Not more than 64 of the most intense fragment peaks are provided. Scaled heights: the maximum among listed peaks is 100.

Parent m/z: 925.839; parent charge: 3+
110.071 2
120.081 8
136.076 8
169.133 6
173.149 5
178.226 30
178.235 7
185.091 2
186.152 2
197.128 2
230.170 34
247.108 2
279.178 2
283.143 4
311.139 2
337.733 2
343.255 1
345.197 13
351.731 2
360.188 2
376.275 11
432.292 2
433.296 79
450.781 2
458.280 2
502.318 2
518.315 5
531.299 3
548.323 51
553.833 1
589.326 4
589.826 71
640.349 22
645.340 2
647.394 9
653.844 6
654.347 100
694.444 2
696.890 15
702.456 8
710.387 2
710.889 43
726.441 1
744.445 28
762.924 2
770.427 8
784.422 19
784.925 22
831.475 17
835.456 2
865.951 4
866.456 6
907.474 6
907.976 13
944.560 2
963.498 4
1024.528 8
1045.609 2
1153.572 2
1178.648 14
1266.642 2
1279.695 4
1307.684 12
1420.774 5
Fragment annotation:
376.275: y(1)
433.296: y(2)
548.323: y(3)
647.394: y(4)
744.445: y(5)
831.475: y(6)
944.560: y(7)
1045.609: y(8)
345.197: b(1)
702.456: b(2)
351.731: b(2)++
450.781: b(4)++
1178.648: b(6)
589.826: b(6)++
1307.684: b(7)
654.347: b(7)++
1420.774: b(8)
710.889: b(8)++
784.422: b(9)++
865.951: b(10)++
531.299: y(3)-NH3
645.340: b(7)-H2O++
907.474: b(11)-H2O++
1279.695: a(7)
169.133: internal-PV-CO
185.091: internal-SP
197.128: internal-PV
283.143: internal-FY-CO
311.139: internal-FY
120.081: imm(F)
136.076: imm(Y)
230.170: tag ion
784.925: b(9)++ 13C
866.456: b(10)++ 13C
907.976: b(11)-H2O++ 13C
Candidate: (tmt)-DK(tmt)PTYDEIFYTLSPVN(deam)GK(tmt) (secure, 99%)
Modified residues: a TMT 6/10/11-plex tag on the N-terminus, a TMT 6/10/11-plex tag on K2, deamidation on N16 and a TMT 6/10/11-plex tag on K18; Formula: C120[13C]12H202N23[15N]3O38; Calculated mass: 2774.4987 Da; Intensity explained: 81%; Cleavages seen: 15 of 17; Measured neutral mass: 2774.495 Da

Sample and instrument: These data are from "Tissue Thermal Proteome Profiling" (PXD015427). Species: Rattus norvegicus. Protein cleavage by trypsin. Instrument: Q Exactive, HCD.